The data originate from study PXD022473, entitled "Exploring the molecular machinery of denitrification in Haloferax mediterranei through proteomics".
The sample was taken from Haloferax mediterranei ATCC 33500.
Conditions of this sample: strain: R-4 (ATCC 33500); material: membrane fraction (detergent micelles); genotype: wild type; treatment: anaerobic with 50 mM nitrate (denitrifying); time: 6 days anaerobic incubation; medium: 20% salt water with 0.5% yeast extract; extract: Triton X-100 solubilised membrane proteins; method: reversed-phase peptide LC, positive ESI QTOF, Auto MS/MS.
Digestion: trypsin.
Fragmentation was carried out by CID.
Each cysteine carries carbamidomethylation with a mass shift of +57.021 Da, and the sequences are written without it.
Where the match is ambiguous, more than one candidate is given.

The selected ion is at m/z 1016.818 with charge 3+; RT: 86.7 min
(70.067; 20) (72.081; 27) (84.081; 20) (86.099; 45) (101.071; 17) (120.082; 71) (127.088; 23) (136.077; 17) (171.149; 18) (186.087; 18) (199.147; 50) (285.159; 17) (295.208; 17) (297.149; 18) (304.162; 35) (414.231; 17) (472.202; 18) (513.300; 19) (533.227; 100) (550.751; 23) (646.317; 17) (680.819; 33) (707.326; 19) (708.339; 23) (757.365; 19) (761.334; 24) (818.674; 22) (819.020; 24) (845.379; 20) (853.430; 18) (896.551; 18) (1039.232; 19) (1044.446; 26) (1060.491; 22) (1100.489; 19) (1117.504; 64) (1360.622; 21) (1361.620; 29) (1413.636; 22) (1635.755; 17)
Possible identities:
  VVSNLEDIEADDLGFAGSVGQK(+43.01)DIGGDER 40%
  something unlisted 60%
Observed mass: 3047.432 Da
Annotation: 72.081 = Imm-V, 101.071 = Imm-Q, 120.082 = Imm-F, 171.149 = a2, 186.087 = internal-GQ, 199.147 = b2, 304.162 = y2, 414.231 = internal-VSNL, 472.202 = internal-NLED, 513.300 = b5, 533.227 = y5, 550.751 = y10-17^2, 646.317 = y6, 680.819 = y13^2, 707.326 = y14-18^2, 757.365 = b7, 761.334 = y7, 853.430 = b8-17, 1060.491 = y9, 1100.489 = y10-17, 1117.504 = y10, 1360.622 = y13, 1361.620 = y13 iso1, 1413.636 = b13, 1635.755 = y16